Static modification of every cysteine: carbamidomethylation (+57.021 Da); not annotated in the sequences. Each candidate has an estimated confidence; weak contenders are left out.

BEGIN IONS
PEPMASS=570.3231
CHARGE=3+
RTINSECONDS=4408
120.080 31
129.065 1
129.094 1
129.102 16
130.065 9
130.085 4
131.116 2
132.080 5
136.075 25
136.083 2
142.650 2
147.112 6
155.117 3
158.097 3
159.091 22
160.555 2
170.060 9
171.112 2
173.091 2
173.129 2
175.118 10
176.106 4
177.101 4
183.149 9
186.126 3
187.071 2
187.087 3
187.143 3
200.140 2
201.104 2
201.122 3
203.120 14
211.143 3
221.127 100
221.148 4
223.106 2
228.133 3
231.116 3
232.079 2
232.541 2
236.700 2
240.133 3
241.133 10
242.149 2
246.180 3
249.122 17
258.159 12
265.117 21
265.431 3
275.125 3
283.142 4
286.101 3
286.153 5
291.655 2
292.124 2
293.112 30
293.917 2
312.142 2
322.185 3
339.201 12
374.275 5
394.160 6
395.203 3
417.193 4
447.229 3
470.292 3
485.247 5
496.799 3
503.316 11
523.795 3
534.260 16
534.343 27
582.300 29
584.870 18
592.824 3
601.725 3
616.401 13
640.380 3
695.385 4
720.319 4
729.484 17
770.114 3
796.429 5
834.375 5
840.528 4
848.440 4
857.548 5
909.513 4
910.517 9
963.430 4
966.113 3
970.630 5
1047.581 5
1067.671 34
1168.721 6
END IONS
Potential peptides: {"TFYETPLQLLEKVK": "near certain"}
Modified residues: none; Theoretical neutral mass: 1707.9447 Da; Measured neutral mass: 1707.947 Da
What each peak is: 120.08 -> immonium F | 129.10 -> y1-H2O+ | 130.09 -> y1-NH3+ | 136.08 -> immonium Y | 147.11 -> y1+ | 183.15 -> int(PL-CO) | 211.14 -> int(PL) | 221.13 -> a2+ | 231.12 -> b2-H2O+ | 242.15 -> int(LQ) | 246.18 -> y2+ | 249.12 -> b2+ | 265.12 -> int(YE-CO) | 293.11 -> int(YE) | 339.20 -> int(PLQ) | 374.28 -> y3+ | 394.16 -> int(YET) | 470.29 -> int(LEKV) | 503.32 -> y4+ | 534.34 -> y9++ | 584.87 -> y10++ | 616.40 -> y5+ | 640.38 -> y11-H2O++ | 729.48 -> y6+ | 857.55 -> y7+ | 963.43 -> b8-NH3+ | 970.63 -> y8+ | 1067.67 -> y9+ | 1168.72 -> y10+

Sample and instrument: Sample from Homo sapiens. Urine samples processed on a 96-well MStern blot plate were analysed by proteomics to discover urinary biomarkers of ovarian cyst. Conditions of this sample: material: urine; method: MStern blot, Q Exactive, 75 min gradient, DDA. Proteins were digested with trypsin. The technique used to fragment the peptides was HCD.